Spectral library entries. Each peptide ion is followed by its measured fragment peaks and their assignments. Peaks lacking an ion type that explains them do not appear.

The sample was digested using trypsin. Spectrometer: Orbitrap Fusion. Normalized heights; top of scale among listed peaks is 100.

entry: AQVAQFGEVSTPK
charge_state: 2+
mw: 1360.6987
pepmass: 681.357
m/z|Intensität|Zuordnung
120.0805|19|F immonium
129.1019|64|y1-H2O
130.0862|14|y1-NH3
147.1123|22|y1
183.0761|30|b2-NH3
200.1026|100|b2
244.1662|16|y2
299.1716|44|b3
645.3381|15|b6
717.3778|25|y7
814.3810|20|b8-NH3
864.4478|44|y8
975.4731|17|y9-NH3
992.5045|25|y9
1063.5392|60|y10
1162.6072|32|y11
Certainty: 99%

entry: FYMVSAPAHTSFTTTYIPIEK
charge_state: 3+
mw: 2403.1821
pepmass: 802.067
m/z|Intensität|Zuordnung
211.1439|8|internal-IP
256.1283|9|internal-SAP
258.1451|8|y2-H2O
276.1548|9|y2
283.1441|88|a2
311.1392|79|b2
340.1867|10|internal-PIE
442.1810|23|b3
486.2926|100|y4
599.3789|8|y5
762.4388|11|y6
769.3954|12|y13++
844.4377|7|y15-H2O++
853.4420|42|y15++
863.4868|11|y7
888.9638|18|y16++
932.4780|33|y17++
973.0018|8|y18-H2O++
982.0116|26|y18++
1038.5345|8|y19-H2O++
1047.5327|53|y19++
1065.5726|8|y9
1212.6489|10|y10
1299.6844|10|y11
1400.7216|9|y12
Certainty: 99%

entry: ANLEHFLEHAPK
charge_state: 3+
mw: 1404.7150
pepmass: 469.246
m/z|Intensität|Zuordnung
129.1021|21|y1-H2O
130.0860|7|y1-NH3
147.1125|17|y1
158.0922|7|a2
169.0605|30|b2-NH3
186.0871|46|b2
209.1032|11|internal-HA
226.1547|28|y2-H2O
226.6341|12|y4++
244.1653|100|y2
249.0981|11|internal-EH-H2O
267.1088|16|internal-EH
285.1347|7|internal-HF
315.2026|27|y3
338.1454|8|internal-EHA
347.6952|7|y6++
380.1942|17|internal-LEH
421.2311|7|y7++
445.5667|7|y11+++
451.2300|9|internal-LEHA
452.2613|23|y4
463.5703|55|precursor-NH3+++
480.7567|6|y8-H2O++
489.7614|97|y8++
527.2608|14|internal-LEHF
537.7551|15|b9-NH3++
545.2774|42|y9-H2O++
546.2718|14|b9++
554.2826|32|y9++
573.2719|8|b10-NH3++
581.3032|20|y5
610.8248|90|y10++
659.3329|32|y11-NH3++
667.8461|74|y11++
694.3846|44|y6
841.4537|49|y7
937.4360|7|b8-NH3
978.5070|20|y8
1091.5239|13|b9
Certainty: 99%

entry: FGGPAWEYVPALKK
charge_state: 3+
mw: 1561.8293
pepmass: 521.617
m/z|Intensität|Zuordnung
136.0751|33|Y immonium
147.1125|4|y1
159.0914|11|W immonium
169.0965|9|internal-PA
177.1016|5|a2
205.0967|8|b2
212.1022|4|internal-GGP
226.1183|3|internal-GPA
242.1857|6|internal-LK
262.1185|3|b3
275.2074|7|y2
278.6940|21|y5++
282.1806|12|internal-PAL
283.1399|7|internal-GGPA
388.2916|6|y3
402.2130|5|a5
410.2754|11|internal-PALK
412.1961|3|b5-H2O
430.2085|10|b5
459.3286|6|y4
484.2191|3|internal-PAWE
556.3813|100|y5
567.3202|4|y9++
588.2941|5|a6
616.2848|11|b6
651.3663|10|y11++
655.4496|14|y6
679.8760|9|y12++
708.3876|17|y13++
717.3337|4|a7
727.3179|5|b7-H2O
745.3293|26|b7
818.5122|27|y7
880.3998|4|a8
890.3837|5|b8-H2O
908.3920|18|b8
929.5450|3|y8-H2O
947.5544|20|y8
1133.6318|9|y9
1204.6694|3|y10
Certainty: 99%

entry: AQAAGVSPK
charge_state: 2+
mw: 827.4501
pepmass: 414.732
m/z|Intensität|Zuordnung
101.0707|1|Q immonium
129.1021|19|y1-H2O
130.0859|5|y1-NH3
147.1126|9|y1
157.0966|1|internal-GV
172.1076|4|a2
183.0762|42|b2-NH3
185.0923|1|internal-SP
187.1077|2|internal-VS
200.1028|59|b2
226.1547|9|y2-H2O
244.1654|47|y2
254.1137|4|b3-NH3
271.1397|11|b3
279.6660|3|y6++
299.1712|2|internal-AAGV
313.1860|3|y3-H2O
325.1533|1|b4-NH3
331.1978|33|y3
341.1846|1|internal-GVSP
370.2086|18|y8-H2O++
379.2133|1|y8++
406.2171|1|precursor-NH3++
430.2664|3|y4
487.2874|18|y5
558.3246|29|y6
611.3483|3|y7-H2O
629.3615|100|y7
740.3940|17|y8-NH3
Certainty: 99%